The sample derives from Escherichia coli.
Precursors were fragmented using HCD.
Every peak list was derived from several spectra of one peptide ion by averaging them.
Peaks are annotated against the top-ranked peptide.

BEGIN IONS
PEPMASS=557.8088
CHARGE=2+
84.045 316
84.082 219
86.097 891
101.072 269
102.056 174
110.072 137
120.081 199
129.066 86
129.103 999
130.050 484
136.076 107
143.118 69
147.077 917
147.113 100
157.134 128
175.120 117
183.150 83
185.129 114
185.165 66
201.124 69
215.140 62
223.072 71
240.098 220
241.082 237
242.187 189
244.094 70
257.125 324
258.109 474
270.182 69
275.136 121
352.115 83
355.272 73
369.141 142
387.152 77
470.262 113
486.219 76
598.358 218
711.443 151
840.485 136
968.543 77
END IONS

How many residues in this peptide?
The peptide has 10 residues.

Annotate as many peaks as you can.
147.077 [y1], 275.136 [y2], 242.187 [b2], 355.272 [b3], 598.358 [b6], 711.443 [b7], 840.485 [b8], 968.543 [b9], 129.066 [y1-H2O], 130.050 [y1-NH3], 257.125 [y2-H2O], 258.109 [y2-NH3], 387.152 [y3-NH3], 157.134 [internal AL-CO], 185.129 [internal AL], 244.094 [internal GDA], 84.045 [immonium E-H2O], 84.082 [immonium K-NH3], 86.097 [immonium L/I], 101.072 [immonium Q], 102.056 [immonium E]

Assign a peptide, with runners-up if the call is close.
IKIGDALEQQ (near certain, 99%)

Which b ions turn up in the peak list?
b2, b3, b6, b7, b8 and b9.

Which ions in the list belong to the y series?
y1 and y2.

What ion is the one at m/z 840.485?
m/z 840.485: b8, the first 8 residues (IKIGDALE), charge 1+.

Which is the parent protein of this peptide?
Periplasmic chaperone PpiD (ppiD, P0ADY1), residues 614 to 623.